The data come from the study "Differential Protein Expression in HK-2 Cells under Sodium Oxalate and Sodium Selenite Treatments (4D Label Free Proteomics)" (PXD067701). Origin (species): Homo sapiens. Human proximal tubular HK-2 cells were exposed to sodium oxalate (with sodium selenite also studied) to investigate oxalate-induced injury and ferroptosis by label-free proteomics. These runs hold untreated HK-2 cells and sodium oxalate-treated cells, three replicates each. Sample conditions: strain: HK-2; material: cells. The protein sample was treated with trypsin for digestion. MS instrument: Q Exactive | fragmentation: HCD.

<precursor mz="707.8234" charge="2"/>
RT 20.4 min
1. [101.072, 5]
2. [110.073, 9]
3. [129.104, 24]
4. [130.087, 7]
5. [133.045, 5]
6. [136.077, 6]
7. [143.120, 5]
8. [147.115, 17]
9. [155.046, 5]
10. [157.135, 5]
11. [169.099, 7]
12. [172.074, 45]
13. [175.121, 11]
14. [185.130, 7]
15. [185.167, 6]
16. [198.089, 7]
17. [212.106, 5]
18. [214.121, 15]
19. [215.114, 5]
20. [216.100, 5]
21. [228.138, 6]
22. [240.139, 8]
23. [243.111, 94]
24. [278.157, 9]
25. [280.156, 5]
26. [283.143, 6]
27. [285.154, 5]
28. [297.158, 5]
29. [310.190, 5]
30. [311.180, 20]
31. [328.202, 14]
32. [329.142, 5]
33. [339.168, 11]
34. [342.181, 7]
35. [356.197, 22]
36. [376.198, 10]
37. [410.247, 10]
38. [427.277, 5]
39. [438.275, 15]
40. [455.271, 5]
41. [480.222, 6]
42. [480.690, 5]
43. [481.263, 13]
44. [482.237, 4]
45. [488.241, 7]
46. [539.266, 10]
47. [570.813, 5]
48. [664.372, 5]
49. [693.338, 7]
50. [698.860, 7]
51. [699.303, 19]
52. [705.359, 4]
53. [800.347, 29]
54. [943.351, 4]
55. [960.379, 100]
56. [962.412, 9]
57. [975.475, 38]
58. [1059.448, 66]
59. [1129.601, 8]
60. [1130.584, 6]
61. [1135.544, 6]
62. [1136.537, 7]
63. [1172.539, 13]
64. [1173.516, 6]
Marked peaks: y1+ +R at 175.12, y4+ +GGS at 376.20, y5+ +Y at 539.27, y7+ +TC(+57.02) at 800.35, y8+ +C(+57.02) at 960.38, y8++ at 480.69, y9+ +V at 1059.45, y10+ +L at 1172.54, b2+ +GN at 172.07, b3+ +A at 243.11, b4+ +L at 356.20, b5+ +V at 455.27, y8-NH3+ at 943.35, b2-NH3+ at 155.05, b4-NH3+ at 339.17, a3+ at 215.11, a4+ at 328.20, p-NH3++ at 699.30, int AL-CO at 157.14, int AL at 185.13, imm(C(cam)) at 133.05, imm(Y) at 136.08
Candidates, best first:
1. GNALVC(+57.02)TC(+57.02)YGGSR - confident
Mods: carbamidomethylation on C6 and carbamidomethylation on C8
Chemical formula: C56H91N19O20S2
Calculated monoisotopic mass: 1413.6129 Da
Matched intensity: 58%
Bonds covered: 8 of 12
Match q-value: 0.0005
Protein: Fibronectin (FN1, P02751)
Residues: 71-83
Observed mass: 1413.632 Da
Order not shown by the fragments: G1-N2, T7-C8, G10-S12